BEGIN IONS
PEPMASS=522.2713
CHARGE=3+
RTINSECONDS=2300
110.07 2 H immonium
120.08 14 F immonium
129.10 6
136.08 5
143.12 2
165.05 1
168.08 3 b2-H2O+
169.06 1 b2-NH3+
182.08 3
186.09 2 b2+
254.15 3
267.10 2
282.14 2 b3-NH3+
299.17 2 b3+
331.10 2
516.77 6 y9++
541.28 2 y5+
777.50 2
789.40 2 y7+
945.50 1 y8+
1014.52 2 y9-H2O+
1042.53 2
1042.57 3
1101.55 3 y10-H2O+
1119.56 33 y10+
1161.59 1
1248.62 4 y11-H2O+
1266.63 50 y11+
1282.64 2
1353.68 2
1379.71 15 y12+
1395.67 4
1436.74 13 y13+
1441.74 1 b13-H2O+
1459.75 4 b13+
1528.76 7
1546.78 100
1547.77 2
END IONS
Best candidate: QGIFSSRTFHRAAS, confident
PTMs: none | Chemical formula: C68H105N23O20 | Observed mass: 1563.792 Da | Stretches of unproven order: T8-F9, H10-A13

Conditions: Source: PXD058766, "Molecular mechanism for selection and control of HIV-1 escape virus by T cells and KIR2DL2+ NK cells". Species in the dataset: Homo sapiens and Human immunodeficiency virus 1. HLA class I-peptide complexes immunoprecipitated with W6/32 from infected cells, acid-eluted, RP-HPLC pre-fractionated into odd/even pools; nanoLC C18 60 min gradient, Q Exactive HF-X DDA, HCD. Sample details: strain: CD4.221-C*12:02; material: B lymphoblastoid cells; treatment: HIV-1 NL4-3 infection; genotype: virus wild type; time: 3 days post infection; extract: HLA class I peptides (W6/32 immunoprecipitation); fraction: odd fraction pool. The peptides were not produced by a protease digestion step.